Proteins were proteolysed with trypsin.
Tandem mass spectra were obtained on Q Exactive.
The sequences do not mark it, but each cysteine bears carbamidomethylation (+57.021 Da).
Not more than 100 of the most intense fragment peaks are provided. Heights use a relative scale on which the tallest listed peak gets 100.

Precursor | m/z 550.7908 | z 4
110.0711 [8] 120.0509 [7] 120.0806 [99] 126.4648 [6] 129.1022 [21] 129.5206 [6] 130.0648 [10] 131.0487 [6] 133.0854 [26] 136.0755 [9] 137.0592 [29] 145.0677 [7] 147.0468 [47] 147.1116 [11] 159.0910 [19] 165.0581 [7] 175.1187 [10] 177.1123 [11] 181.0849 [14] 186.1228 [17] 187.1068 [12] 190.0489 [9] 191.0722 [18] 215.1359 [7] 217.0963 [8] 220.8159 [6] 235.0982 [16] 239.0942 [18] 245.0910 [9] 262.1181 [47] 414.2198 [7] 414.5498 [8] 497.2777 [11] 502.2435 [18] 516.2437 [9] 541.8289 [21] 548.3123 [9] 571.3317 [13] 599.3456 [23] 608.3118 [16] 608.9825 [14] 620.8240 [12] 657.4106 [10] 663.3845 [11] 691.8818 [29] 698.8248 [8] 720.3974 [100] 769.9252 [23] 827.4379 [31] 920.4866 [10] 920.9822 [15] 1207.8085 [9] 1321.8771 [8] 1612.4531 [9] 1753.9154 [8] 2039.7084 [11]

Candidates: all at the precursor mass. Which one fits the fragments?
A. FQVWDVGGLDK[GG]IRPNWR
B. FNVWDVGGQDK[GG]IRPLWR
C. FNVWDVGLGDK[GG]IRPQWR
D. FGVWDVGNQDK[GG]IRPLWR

Candidate B: FNVWDVGGQDK[GG]IRPLWR.

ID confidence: secure, 99%
Ion assignments:
F immonium 120.0806
W immonium 159.0910
y1 175.1187
b2-NH3 245.0910
b2 262.1181
y7 2+ 541.8289
y4 571.3317
y8 2+ 599.3456
y9 2+ 663.3845
y10 2+ 691.8818
y11 2+ 720.3974
y12 2+ 769.9252
y13 2+ 827.4379
b15 2+ 920.4866
b15 2+ isotope 920.9822